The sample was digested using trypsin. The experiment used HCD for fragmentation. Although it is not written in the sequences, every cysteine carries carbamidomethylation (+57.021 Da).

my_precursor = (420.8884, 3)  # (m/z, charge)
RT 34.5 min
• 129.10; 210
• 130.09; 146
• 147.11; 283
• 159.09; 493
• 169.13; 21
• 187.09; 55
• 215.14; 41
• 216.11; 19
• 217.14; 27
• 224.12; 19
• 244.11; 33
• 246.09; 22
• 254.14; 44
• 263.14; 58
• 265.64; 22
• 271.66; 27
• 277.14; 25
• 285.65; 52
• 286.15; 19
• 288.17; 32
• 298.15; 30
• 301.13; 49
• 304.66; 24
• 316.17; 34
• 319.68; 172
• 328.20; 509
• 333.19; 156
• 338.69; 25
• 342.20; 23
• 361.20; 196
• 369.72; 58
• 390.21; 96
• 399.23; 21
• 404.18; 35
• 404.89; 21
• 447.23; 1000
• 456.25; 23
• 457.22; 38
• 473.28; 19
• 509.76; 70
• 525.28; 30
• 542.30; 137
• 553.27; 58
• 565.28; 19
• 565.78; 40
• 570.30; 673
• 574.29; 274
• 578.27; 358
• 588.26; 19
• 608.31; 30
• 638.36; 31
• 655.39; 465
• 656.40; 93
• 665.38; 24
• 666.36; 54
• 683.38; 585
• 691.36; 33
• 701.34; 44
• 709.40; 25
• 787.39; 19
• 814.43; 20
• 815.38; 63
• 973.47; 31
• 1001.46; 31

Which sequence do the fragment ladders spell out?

With a charge of 3+, the precursor at m/z 420.8884 amounts to 1259.643 Da as a neutral molecule.

y ladder as read from the C-terminus, with water plus a proton (19.018) as the base:
y1 147.11: +128.09 = K
y2 333.19: +186.08 = W
y3 390.21: +57.02 = G
y4 447.23: +57.02 = G
y5 578.27: +131.04 = M
y6 691.36: +113.09 = L/I
Beyond the last y ion, up to the whole peptide (MH+): 569.29 = a stretch of undetermined residues

b ions: N-terminus first, starting mass one proton (1.007):
b ion 456.25: +455.24 = a stretch of undetermined residues
b ion 570.30: +114.05 = N
b ion 683.38: +113.08 = L/I

That gives <455.24>NLMGGWK; these steps do not settle the rest. L is written for L/I.

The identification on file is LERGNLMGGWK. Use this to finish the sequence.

LERG accounts for the 455.24 gap (calc. 455.249).
Calculated mass 1259.644 Da; observed 1259.643 Da.

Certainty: 99%
Peak identities:
- 447.23: y4+
- 570.30: b5+
- 683.38: b6+
- 159.09: W immonium
- 655.39: a6+
- 578.27: y5+
- 147.11: y1+
- 574.29: y10++
- 129.10: y1-H2O+
- 333.19: y2+
- 130.09: y1-NH3+
- 542.30: a5+
- 390.21: y3+
- 509.76: y9++
- 553.27: b5-NH3+
- 666.36: b6-NH3+
- 285.65: b5++
- 301.13: GGW internal
- 215.14: a2+
- 565.78: y10-NH3++
- 457.22: ERGN internal
- 316.17: y2-NH3+
- 691.36: y6+
- 244.11: GW internal
- 277.14: b5-NH3++
- 456.25: b4+
- 342.20: b6++
- 246.09: MGG internal
- 216.11: GW-CO internal
- 224.12: y4++
- 565.28: y10-H2O++
- 286.15: ER internal